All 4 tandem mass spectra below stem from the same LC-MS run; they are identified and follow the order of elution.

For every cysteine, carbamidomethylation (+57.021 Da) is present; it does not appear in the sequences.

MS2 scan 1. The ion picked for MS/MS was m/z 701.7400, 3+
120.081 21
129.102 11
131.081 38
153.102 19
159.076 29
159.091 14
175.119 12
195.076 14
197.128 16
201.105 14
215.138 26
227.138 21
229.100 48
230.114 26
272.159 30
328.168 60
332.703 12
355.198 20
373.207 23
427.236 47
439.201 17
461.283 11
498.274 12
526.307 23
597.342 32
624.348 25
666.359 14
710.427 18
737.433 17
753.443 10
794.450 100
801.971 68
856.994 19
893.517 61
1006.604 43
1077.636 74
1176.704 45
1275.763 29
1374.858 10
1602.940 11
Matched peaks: 129.102: y1-H2O; 131.081: a2; 159.076: b2; 197.128: internal-IT-H2O; 201.105: internal-PM-CO; 215.138: internal-IT; 229.100: internal-PM; 230.114: internal-TQ; 272.159: b3; 328.168: internal-PMV; 355.198: b4-H2O; 373.207: b4; 427.236: internal-PMVV; 461.283: y4; 526.307: internal-PMVVV; 597.342: internal-PMVVVA; 624.348: y5; 737.433: y6; 753.443: y14^2+; 794.450: y7; 801.971: y15^2+; 856.994: y16-H2O^2+; 893.517: y8; 1006.604: y9; 1077.636: y10; 1176.704: y11; 1275.763: y12; 1374.858: y13; 1602.940: y15
First choice: SAITQPMVVVAIVGLYRTGK
Reliability: good, 90%
Error: +2.8 ppm | Share of listed intensity explained: 85% | Backbone bonds with an ion: 15 of 19

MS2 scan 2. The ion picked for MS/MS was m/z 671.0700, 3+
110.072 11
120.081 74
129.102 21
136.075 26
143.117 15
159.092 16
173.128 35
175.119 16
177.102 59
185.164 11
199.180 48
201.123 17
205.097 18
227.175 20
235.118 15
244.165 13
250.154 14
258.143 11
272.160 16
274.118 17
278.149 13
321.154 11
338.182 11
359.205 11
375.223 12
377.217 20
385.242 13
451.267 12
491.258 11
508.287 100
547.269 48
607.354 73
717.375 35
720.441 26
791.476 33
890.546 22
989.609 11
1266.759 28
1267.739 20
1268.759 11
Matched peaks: 136.075: imm. Y; 175.119: y1; 321.154: y2-NH3; 338.182: y2; 451.267: y3; 491.258: y4-NH3; 508.287: y4; 607.354: y5; 720.441: y6; 791.476: y7; 890.546: y8; 989.609: y9
First choice: [+42.0106]-LDKISQPVVVVAIVGLYR
Reliability: firm, 99%
Error: +0.2 ppm | Share of listed intensity explained: 35% | Backbone bonds with an ion: 9 of 17

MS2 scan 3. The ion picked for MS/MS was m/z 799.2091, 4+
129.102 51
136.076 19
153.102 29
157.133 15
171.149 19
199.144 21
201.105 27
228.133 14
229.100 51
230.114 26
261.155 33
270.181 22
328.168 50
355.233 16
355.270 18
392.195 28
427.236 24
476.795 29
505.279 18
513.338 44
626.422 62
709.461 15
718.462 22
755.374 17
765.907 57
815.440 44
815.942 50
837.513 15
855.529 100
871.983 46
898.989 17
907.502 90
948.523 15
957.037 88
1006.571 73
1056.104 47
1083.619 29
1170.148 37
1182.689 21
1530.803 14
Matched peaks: 129.102: y1-H2O; 136.076: imm. Y; 171.149: internal-VV-CO; 199.144: internal-VV; 201.105: internal-PM-CO; 229.100: internal-PM; 230.114: internal-TQ; 261.155: y2; 270.181: internal-VVA; 328.168: internal-PMV; 355.233: b7-H2O^2+; 355.270: b3; 392.195: y3; 427.236: internal-PMVV; 476.795: b9^2+; 505.279: y4; 513.338: b5; 626.422: b6; 709.461: b7-H2O; 755.374: y6; 765.907: y13^2+; 815.440: y14^2+; 815.942: y14^2+ iso1; 837.513: b8-H2O; 855.529: b8; 871.983: y15^2+; 898.989: y16-NH3^2+; 907.502: y16^2+; 948.523: y17-NH3^2+; 957.037: y17^2+; 1006.571: y18^2+; 1056.104: y19^2+; 1083.619: b10; 1170.148: y21^2+; 1182.689: b11; 1530.803: y13
First choice: KILSAITQPMVVVAIVGLYRTGKSYLMNK
Reliability: firm, 99%
Error: -1.8 ppm | Share of listed intensity explained: 94% | Backbone bonds with an ion: 16 of 28

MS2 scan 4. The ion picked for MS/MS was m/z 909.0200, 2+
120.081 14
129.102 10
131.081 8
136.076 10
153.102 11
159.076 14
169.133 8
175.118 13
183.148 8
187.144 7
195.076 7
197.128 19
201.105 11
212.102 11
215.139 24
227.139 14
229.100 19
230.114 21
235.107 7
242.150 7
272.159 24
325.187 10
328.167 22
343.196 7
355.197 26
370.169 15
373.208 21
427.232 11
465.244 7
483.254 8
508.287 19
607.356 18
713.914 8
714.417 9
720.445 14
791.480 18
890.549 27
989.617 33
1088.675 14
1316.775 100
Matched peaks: 131.081: a2; 136.076: imm. Y; 159.076: b2; 175.118: y1; 187.144: internal-IT-CO; 197.128: internal-IT-H2O; 201.105: internal-PM-CO; 212.102: internal-TQ-H2O; 215.139: internal-IT; 229.100: internal-PM; 230.114: internal-TQ; 272.159: b3; 325.187: internal-ITQ-H2O; 328.167: internal-PMV; 343.196: internal-ITQ; 355.197: b4-H2O; 373.208: b4; 483.254: b5-H2O; 508.287: y4; 607.356: y5; 714.417: y13-NH3^2+; 720.445: y6; 791.480: y7; 890.549: y8; 989.617: y9; 1088.675: y10; 1316.775: y12
First choice: SAITQPMVVVAIVGLYR
Reliability: firm, 99%
Error: -1.4 ppm | Share of listed intensity explained: 81% | Backbone bonds with an ion: 12 of 16

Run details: The biological source of the sample is Homo sapiens. Precursors were fragmented using HCD.